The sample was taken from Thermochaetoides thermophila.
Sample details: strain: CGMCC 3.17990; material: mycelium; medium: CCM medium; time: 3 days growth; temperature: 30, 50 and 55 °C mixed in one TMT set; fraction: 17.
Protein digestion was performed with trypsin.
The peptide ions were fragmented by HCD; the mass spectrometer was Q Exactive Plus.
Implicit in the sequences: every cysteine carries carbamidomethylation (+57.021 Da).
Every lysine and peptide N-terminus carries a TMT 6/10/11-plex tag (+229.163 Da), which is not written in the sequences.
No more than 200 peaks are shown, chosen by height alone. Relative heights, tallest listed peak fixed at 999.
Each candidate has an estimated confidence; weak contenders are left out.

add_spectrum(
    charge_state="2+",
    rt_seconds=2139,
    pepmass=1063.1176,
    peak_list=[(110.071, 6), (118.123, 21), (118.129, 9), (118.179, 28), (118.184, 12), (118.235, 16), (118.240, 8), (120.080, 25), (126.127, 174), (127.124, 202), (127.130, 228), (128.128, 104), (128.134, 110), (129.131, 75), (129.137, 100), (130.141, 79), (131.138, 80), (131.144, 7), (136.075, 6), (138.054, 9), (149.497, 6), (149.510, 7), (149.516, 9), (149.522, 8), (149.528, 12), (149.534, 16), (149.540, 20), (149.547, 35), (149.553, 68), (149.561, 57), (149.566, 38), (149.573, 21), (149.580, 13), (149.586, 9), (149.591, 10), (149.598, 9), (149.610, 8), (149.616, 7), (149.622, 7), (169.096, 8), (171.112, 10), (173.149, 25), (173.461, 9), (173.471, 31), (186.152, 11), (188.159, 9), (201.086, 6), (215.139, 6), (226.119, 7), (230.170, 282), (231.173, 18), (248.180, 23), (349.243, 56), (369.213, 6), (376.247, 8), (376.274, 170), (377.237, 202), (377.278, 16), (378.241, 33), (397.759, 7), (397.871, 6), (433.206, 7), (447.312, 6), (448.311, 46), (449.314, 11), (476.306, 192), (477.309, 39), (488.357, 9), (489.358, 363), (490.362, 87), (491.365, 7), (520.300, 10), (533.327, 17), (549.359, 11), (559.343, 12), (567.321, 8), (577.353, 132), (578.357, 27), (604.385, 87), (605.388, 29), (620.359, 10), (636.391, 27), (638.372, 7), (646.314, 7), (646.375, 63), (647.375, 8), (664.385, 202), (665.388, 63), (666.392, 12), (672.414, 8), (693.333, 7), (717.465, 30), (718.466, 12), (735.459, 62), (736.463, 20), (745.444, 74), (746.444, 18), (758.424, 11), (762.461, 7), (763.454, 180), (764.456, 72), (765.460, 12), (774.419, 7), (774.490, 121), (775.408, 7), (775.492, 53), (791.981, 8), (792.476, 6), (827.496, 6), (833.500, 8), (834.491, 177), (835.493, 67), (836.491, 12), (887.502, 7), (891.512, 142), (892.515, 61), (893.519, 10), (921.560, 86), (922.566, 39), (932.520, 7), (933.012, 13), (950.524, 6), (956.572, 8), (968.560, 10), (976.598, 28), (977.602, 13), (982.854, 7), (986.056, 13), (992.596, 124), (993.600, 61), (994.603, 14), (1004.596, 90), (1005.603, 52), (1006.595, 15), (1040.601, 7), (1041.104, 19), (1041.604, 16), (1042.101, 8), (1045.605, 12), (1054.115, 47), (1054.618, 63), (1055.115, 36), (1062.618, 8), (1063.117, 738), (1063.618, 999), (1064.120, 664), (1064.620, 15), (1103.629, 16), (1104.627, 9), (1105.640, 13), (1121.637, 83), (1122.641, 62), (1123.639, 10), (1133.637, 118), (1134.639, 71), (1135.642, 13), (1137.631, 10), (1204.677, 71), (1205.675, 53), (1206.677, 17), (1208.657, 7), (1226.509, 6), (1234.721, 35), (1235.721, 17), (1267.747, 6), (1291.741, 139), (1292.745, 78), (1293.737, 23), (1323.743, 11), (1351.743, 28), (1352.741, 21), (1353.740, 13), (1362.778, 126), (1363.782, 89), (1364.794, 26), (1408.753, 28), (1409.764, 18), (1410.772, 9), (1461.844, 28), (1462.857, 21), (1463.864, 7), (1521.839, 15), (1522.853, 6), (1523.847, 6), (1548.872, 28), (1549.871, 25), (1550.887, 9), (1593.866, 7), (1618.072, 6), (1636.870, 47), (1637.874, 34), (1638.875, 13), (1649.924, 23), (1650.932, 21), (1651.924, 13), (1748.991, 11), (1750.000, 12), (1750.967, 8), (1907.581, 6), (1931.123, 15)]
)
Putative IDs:
  FVTSVAGLEAFGLDLK: very high
PTMs: only the fixed ones
Elemental formula: C94[13C]8H163N19[15N]2O27
Calculated monoisotopic mass: 2124.2236 Da
Mass error: -1.4 ppm
Share of listed intensity explained: 90%
Bonds covered: 15 of 15
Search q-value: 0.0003
From protein: Translation machinery-associated protein 22 (CTHT_0003250, G0RZK2)
Location: 105-120
Precursor neutral mass: 2124.221 Da
Residues the ladder does not order: none
Annotation: F immonium (120.080), tag reporter (126.127), tag reporter (127.124), tag reporter (127.130), tag reporter (128.128), tag reporter (128.134), tag reporter (129.131), tag reporter (129.137), tag reporter (130.141), tag reporter (131.138), tag reporter (131.144), int. VA (171.112), int. EA (201.086), whole tag (230.170), whole tag isotope (231.173), a1 (349.243), y1 (376.274), b1 (377.237), y1 isotope (377.278), b1 isotope (378.241), int. FGLD (433.206), a2 (448.311), a2 isotope (449.314), b2 (476.306), b2 isotope (477.309), y2 (489.358), y2 isotope (490.362), y2 2nd isotope (491.365), a3 (549.359), b3-H2O (559.343), b3 (577.353), b3 isotope (578.357), y3 (604.385), y3 isotope (605.388), a4 (636.391), y10^2+ (646.375), b4 (664.385), b4 isotope (665.388), b4 2nd isotope (666.392), y4 (717.465), y4 isotope (718.466), a5 (735.459), a5 isotope (736.463), b5-H2O (745.444), b5-H2O isotope (746.444), b5 (763.454), b5 isotope (764.456), b5 2nd isotope (765.460), y5 (774.490), y5 isotope (775.492), b6 (834.491), b6 isotope (835.493), b6 2nd isotope (836.491), b7 (891.512), b7 isotope (892.515), b7 2nd isotope (893.519), y6 (921.560), y6 isotope (922.566), a8 (976.598), a8 isotope (977.602), y7 (992.596), y7 isotope (993.600), y7 2nd isotope (994.603), b8 (1004.596), b8 isotope (1005.603), precursor-H2O^2+ (1054.115), precursor-H2O^2+ isotope (1054.618), precursor-H2O^2+ 2nd isotope (1055.115), precursor^2+ (1063.117), precursor^2+ isotope (1063.618), precursor^2+ 2nd isotope (1064.120), precursor^2+ 3rd isotope (1064.620), y8-H2O (1103.629), y8-H2O isotope (1104.627), a9 (1105.640), y8 (1121.637), y8 isotope (1122.641), y8 2nd isotope (1123.639), b9 (1133.637), b9 isotope (1134.639), b9 2nd isotope (1135.642), b10 (1204.677), b10 isotope (1205.675), b10 2nd isotope (1206.677), y9 (1234.721), y9 isotope (1235.721), y10 (1291.741), y10 isotope (1292.745), y10 2nd isotope (1293.737), a11 (1323.743), b11 (1351.743), b11 isotope (1352.741), b11 2nd isotope (1353.740), y11 (1362.778), y11 isotope (1363.782), y11 2nd isotope (1364.794), b12 (1408.753), b12 isotope (1409.764), b12 2nd isotope (1410.772), y12 (1461.844), y12 isotope (1462.857), y12 2nd isotope (1463.864), b13 (1521.839), b13 isotope (1522.853), b13 2nd isotope (1523.847), y13 (1548.872), y13 isotope (1549.871), y13 2nd isotope (1550.887), b14 (1636.870), b14 isotope (1637.874), b14 2nd isotope (1638.875), y14 (1649.924), y14 isotope (1650.932), y14 2nd isotope (1651.924), y15 (1748.991), y15 isotope (1750.000)